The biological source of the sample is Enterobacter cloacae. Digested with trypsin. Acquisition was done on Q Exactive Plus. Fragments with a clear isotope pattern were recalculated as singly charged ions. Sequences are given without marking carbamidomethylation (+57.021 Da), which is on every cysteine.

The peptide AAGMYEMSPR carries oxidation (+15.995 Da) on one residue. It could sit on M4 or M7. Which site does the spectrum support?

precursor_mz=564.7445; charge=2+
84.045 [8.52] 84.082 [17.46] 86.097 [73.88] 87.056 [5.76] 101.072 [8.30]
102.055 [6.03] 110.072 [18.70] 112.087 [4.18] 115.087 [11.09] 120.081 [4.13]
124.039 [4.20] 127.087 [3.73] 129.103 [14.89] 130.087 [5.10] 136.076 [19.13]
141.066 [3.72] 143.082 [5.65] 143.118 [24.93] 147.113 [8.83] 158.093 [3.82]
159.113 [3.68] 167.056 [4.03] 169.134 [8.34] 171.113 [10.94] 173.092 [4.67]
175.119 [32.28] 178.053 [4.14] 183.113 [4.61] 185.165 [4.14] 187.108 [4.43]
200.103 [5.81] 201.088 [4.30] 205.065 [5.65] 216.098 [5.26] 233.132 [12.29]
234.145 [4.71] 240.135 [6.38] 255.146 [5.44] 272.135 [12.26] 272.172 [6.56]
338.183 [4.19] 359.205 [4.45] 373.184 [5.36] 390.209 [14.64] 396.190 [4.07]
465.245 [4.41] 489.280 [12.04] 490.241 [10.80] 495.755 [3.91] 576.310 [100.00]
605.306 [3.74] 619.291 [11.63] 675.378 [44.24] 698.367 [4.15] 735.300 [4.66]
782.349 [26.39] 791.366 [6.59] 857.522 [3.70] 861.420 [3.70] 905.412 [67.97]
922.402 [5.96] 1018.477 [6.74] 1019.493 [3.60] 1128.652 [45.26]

M4 fits y4+ at 490.241, y5+ at 619.291 and y6+ at 782.349; the alternative, M7, fails to. The site is M4, that is, AAGM[+15.9949]YEMSPR.

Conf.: 99%
Annotated peaks:
ion	m/z
y1+	175.119
y2+	272.172
y3+	359.205
y4+	490.241
y5+	619.291
y6+	782.349
b2+	143.082
b3+	200.103
y1-NH3+	158.093
y2-NH3+	255.146
a2+	115.087
E-H2O immonium	84.045
E immonium	102.055
R-NH3 immonium	112.087
Y immonium	136.076